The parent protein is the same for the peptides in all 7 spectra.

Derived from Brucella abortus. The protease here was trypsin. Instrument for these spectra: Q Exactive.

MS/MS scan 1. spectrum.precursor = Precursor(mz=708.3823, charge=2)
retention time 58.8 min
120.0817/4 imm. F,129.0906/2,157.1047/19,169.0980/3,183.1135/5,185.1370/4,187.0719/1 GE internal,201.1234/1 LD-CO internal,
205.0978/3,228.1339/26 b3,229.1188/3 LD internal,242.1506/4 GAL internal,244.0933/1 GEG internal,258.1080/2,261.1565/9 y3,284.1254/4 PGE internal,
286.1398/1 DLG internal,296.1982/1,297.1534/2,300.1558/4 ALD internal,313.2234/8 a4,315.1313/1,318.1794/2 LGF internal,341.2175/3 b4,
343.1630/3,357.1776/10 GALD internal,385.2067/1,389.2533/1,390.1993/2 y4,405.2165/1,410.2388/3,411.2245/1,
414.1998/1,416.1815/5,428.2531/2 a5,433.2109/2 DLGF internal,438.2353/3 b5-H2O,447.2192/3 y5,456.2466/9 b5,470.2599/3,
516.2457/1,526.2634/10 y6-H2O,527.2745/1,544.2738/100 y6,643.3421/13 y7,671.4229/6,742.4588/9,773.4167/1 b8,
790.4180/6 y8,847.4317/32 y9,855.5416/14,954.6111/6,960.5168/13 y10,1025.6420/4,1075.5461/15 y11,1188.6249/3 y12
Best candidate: VGALDLGFVPGEGGK
ID confidence: 99%
Competing matches: none in contention
Likely also present: FGGEAVLAGNIIVR, charge 2, m/z 708.41; its peaks: 205.0978 is b2, 671.4229 is y6, 742.4588 is y7, 855.5416 is y8, 954.6111 is y9, 1025.6420 is y10

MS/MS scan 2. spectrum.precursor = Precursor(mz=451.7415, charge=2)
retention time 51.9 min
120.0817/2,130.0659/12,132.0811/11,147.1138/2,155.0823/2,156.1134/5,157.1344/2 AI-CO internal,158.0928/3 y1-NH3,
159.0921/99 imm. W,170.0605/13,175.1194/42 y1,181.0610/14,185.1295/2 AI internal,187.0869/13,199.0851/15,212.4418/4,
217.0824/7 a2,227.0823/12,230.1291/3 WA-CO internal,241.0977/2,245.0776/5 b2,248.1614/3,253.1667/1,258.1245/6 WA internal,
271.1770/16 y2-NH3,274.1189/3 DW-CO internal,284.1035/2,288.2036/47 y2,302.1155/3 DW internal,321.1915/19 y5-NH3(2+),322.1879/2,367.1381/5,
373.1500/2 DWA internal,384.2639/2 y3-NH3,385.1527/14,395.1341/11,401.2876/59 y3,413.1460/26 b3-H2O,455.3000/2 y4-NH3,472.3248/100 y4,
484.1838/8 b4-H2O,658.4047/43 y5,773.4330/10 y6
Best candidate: EDWAILR
ID confidence: 99%
Competing matches: none in contention

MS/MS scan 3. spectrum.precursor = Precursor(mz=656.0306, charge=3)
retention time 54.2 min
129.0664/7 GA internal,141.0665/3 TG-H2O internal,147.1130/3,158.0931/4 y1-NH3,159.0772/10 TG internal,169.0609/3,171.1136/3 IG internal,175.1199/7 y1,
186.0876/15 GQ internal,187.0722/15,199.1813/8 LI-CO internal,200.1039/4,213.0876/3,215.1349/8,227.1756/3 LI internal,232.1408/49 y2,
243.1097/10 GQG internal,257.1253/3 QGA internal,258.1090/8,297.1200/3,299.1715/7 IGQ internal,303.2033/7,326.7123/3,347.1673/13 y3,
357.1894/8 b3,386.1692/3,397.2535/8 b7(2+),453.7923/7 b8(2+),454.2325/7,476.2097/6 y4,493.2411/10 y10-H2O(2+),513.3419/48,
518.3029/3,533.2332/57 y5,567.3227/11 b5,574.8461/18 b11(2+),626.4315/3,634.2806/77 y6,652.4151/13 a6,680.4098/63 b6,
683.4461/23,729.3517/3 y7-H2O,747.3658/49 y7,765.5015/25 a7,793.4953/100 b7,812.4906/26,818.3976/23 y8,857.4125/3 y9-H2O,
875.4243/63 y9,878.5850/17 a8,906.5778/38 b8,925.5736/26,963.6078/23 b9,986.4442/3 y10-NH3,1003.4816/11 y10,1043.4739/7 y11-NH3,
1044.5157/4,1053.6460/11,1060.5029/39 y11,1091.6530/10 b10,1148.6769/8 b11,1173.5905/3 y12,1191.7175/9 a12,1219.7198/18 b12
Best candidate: AERPLIIIGQGALTGEDGR
ID confidence: 99%
Competing matches: none in contention
Likely also present: GEAGALEGIPLGVK, charge 2, m/z 655.87; its peaks: 147.1130 is y1, 187.0722 is b2, 258.1090 is b3, 303.2033 is y3, 386.1692 is b5, 513.3419 is y5, 683.4461 is y7, 812.4906 is y8, 925.5736 is y9

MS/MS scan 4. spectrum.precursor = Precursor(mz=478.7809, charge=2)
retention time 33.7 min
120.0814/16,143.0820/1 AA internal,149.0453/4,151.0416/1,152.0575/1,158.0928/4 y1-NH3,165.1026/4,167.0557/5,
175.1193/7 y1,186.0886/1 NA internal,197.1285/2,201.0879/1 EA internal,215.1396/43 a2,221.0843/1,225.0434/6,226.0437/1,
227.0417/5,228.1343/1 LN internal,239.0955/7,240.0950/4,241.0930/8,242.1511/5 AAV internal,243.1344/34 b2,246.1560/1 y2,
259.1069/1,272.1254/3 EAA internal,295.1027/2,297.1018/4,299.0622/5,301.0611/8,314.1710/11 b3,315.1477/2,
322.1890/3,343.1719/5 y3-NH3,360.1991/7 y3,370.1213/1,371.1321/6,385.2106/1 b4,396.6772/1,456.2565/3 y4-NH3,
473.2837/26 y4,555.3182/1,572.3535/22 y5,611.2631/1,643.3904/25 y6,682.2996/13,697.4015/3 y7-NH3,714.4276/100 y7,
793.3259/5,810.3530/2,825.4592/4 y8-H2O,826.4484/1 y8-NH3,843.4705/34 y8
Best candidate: IEAAVLNAR
ID confidence: 99%
Competing matches: none in contention

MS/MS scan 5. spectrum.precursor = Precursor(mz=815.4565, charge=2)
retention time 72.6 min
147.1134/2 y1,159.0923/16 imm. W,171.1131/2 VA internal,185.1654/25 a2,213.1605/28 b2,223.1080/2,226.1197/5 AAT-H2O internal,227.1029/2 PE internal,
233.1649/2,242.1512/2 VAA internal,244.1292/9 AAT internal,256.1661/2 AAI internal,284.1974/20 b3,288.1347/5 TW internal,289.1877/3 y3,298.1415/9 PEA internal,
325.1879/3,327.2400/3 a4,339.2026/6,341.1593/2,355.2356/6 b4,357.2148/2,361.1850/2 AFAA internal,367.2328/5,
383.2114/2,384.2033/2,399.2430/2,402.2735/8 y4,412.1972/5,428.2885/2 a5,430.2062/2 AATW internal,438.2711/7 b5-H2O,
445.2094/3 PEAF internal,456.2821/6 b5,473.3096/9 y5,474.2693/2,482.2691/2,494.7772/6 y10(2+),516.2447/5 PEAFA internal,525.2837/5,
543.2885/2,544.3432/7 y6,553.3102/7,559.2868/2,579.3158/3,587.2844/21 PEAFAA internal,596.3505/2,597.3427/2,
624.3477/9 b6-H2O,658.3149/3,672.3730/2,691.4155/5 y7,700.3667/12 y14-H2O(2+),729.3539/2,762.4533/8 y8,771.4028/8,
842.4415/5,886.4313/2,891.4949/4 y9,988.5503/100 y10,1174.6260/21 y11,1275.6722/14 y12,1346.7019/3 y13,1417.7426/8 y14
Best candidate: LVAATWPEAFAAIAAK
ID confidence: 99%
Competing matches: none in contention

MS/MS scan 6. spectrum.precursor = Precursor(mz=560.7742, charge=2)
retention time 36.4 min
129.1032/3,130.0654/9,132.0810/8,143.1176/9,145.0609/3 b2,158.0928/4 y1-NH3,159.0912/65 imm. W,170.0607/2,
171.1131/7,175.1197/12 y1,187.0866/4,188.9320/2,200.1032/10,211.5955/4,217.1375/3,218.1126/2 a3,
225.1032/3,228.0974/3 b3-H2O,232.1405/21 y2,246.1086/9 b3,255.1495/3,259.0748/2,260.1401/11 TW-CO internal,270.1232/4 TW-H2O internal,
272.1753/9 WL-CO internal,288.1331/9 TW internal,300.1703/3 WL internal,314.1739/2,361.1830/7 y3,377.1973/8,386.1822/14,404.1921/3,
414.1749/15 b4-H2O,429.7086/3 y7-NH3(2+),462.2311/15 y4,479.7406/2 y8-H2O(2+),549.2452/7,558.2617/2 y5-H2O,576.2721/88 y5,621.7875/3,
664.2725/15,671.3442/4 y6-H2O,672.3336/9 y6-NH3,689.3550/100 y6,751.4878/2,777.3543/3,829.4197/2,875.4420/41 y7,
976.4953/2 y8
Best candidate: SGTWLNTEGR
ID confidence: 99%
Competing matches: none in contention

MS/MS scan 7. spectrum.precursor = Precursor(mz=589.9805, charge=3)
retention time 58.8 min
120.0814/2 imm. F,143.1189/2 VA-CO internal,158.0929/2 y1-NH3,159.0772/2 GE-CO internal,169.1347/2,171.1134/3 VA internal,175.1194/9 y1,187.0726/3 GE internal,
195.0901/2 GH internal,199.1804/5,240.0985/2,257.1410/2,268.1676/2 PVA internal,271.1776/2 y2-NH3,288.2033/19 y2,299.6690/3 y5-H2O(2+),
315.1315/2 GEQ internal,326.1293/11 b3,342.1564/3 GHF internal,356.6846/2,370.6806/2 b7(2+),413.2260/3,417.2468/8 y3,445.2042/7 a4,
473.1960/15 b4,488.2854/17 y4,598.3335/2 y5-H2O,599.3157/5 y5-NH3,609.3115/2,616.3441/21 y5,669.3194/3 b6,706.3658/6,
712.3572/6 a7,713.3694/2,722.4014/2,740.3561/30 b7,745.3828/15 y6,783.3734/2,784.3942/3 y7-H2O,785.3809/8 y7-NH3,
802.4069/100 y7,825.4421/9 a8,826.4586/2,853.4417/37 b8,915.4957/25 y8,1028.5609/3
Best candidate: MGHFPVALIGEQAELR
ID confidence: 99%
Competing matches: none in contention

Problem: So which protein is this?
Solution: NADH-quinone oxidoreductase (nuoG, Q57DU5).

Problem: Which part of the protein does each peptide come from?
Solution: LVAATWPEAFAAIAAK (292-307), IEAAVLNAR (386-394), MGHFPVALIGEQAELR (401-416), AERPLIIIGQGALTGEDGR (446-464), VGALDLGFVPGEGGK (497-511), SGTWLNTEGR (568-577), EDWAILR (593-599).

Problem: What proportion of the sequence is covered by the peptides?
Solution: That is 92 of 694 residues, so 13%.